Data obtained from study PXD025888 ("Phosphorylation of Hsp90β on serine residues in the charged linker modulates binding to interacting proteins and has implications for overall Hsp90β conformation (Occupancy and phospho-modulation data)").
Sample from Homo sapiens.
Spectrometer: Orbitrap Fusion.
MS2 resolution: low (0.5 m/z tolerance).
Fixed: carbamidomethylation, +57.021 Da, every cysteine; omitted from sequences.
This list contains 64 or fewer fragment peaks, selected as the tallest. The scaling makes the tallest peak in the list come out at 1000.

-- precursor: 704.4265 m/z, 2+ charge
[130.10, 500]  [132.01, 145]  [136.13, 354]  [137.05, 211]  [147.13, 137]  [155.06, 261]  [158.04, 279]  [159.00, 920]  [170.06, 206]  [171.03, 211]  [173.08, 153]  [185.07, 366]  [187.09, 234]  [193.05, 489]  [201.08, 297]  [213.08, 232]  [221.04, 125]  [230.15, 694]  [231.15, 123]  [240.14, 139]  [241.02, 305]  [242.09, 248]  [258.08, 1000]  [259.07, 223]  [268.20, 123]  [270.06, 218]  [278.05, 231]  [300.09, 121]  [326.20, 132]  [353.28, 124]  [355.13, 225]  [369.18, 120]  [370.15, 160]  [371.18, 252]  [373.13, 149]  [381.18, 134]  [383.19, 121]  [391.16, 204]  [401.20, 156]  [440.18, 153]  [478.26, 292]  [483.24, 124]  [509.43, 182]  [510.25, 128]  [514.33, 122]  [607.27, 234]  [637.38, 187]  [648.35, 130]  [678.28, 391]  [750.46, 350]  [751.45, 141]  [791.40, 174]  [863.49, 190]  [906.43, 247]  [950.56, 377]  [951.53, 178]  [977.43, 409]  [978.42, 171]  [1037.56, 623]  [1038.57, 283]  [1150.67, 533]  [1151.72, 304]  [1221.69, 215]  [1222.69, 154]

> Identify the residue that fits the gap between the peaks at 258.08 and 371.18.
Gap of 113.10 observed, consistent with residue mass 113.08 for leucine or isoleucine (L/I).

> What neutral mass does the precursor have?
With 1.00728 as the proton mass, (m/z − 1.00728) × 2 = 1406.838 Da.

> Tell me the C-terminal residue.
Lysine [K].

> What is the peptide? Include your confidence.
{"WALSSLLQQLLK(+8.01)": 0.99}

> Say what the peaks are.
{"b2": 258.08, "a2": 230.15, "y9": 1037.56, "y10": 1150.67, "y8": 950.56, "y6": 750.46, "y10 13C": 1151.72, "y9 13C": 1038.57, "y1": 155.06, "b3": 371.18, "y11": 1221.69, "y7": 863.49, "y5": 637.38, "y4": 509.43, "y8 13C": 951.53, "y11 13C": 1222.69, "b4-H2O": 440.18, "y6 13C": 751.45, "b2-H2O": 240.14, "y3": 381.18, "y2": 268.20}

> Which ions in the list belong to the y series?
y1, y2, y3, y4, y5, y6, y7, y8, y9, y10 and y11.